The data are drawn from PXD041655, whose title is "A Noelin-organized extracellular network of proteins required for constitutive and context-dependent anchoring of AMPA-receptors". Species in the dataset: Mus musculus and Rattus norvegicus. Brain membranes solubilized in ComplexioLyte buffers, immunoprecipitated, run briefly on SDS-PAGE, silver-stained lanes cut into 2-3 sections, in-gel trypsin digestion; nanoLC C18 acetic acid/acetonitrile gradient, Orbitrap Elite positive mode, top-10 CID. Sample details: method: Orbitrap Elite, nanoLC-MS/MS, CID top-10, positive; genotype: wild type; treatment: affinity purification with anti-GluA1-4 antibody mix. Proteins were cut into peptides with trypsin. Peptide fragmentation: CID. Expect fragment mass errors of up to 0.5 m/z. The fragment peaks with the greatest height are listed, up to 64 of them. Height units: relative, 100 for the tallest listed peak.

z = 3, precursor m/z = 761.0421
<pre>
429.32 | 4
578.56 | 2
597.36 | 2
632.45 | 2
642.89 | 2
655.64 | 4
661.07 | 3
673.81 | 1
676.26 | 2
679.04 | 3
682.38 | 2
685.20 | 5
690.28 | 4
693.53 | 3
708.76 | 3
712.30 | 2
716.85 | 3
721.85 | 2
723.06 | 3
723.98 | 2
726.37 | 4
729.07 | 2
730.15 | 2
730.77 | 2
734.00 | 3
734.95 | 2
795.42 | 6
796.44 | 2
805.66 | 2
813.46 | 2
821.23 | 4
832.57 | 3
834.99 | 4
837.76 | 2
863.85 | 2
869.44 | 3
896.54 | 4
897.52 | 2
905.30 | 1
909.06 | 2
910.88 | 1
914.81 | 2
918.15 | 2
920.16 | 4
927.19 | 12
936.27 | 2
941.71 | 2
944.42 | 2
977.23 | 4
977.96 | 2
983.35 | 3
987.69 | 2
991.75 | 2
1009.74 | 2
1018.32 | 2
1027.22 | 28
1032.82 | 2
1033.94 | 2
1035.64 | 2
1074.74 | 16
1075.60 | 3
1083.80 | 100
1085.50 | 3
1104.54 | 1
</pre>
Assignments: 429.32 [b4]; 693.53 [y14++]; 832.57 [y8]; 834.99 [y17++]; 896.54 [b9]; 897.52 [b9 M+1]; 927.19 [y19++]; 1027.22 [b21++]; 1074.74 [b22-H2O++]; 1083.80 [b22++]
Hits:
1) TLLTPSGPEPGAQAEGTDKSDLP - 90%
Modified residues: none | Formula: C97H157N25O38 | Monoisotopic mass: 2280.1121 Da | Precursor error: -3.4 ppm | Intensity explained: 57% | Bond coverage: 6 of 22 | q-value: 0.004 | Observed mass: 2280.104 Da